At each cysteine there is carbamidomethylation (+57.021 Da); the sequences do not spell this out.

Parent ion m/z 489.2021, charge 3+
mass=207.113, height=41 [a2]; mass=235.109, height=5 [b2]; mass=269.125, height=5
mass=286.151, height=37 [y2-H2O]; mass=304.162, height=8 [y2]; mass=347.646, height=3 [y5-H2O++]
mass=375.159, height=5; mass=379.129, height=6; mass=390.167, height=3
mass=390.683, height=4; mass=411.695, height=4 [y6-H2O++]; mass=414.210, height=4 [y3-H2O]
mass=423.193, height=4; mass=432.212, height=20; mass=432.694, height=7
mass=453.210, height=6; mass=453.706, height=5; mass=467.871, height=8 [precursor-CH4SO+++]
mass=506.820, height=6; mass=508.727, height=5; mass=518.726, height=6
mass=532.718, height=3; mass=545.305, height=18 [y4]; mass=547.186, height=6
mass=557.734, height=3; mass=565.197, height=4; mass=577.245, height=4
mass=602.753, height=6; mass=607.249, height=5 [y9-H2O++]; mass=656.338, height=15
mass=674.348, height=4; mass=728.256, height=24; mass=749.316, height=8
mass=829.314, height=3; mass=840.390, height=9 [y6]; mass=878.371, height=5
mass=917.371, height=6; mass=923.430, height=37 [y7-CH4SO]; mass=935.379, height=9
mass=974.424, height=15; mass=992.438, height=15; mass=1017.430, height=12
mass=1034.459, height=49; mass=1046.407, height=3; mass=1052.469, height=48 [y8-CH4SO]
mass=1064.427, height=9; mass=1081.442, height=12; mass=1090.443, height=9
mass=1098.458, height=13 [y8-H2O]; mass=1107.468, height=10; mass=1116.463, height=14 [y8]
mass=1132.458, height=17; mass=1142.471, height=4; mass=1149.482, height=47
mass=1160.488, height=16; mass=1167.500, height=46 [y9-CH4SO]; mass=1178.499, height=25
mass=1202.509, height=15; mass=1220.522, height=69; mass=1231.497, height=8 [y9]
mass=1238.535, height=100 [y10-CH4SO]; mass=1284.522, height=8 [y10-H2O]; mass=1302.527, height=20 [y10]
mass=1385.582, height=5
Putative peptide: YADEM[Oxidation]KEIQER, carrying a calcium ion in place of two protons (+37.947 Da) at an undetermined site [90%]
Protein match: Transcriptional regulator protein Pur-beta (PURB, Q96QR8) | Position in protein: 275-285 | Neutral mass: 1464.584 Da

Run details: Species of origin: Homo sapiens. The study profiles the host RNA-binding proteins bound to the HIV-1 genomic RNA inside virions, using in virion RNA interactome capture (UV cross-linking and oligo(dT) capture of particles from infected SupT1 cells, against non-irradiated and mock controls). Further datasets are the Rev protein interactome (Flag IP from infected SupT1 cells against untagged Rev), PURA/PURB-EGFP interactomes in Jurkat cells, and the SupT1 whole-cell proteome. Recorded for this sample: strain: Jurkat Flp-In T-REx; material: GFP-trap immunoprecipitate from cell lysate. Enzyme used for proteolysis: trypsin. Mass spectrometer: Q Exactive. Charge deconvolution was applied to those fragments whose charge was readable.